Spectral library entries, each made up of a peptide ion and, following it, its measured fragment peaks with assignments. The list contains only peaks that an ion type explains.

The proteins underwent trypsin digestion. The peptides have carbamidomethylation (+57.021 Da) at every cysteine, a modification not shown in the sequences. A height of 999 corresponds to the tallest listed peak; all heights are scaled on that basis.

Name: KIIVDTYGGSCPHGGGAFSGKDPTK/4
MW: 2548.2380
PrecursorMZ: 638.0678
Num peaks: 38
110.071 82 H immonium
120.081 295 F immonium
129.102 999 y1-H2O
130.086 112 y1-NH3
136.076 865 Y immonium
147.113 256 y1
242.186 80 b2
248.160 130 y2
316.150 44 internal VDT
327.202 104 y3-H2O
337.260 71 b3-H2O
345.213 981 y3
355.270 168 b3
366.697 45 y7++
388.181 75 internal SGKD
426.343 76 a4
429.233 47 internal IVDT
454.338 108 b4
460.240 94 y4
561.281 86 y12++
569.364 163 b5
645.355 173 y6
652.401 108 b6-H2O
670.413 227 b6
678.338 290 y14++
732.390 190 y7
735.684 136 b22+++
830.379 202 y17++
833.475 80 b7
835.899 164 b17++
849.887 129 y18-H2O++
858.890 887 y18++
940.423 210 y19++
990.947 128 y20++
1039.953 75 y21-NH3++
1048.457 256 y21++
1097.994 96 y22++
1121.561 147 y12
Confidence in the match: 99%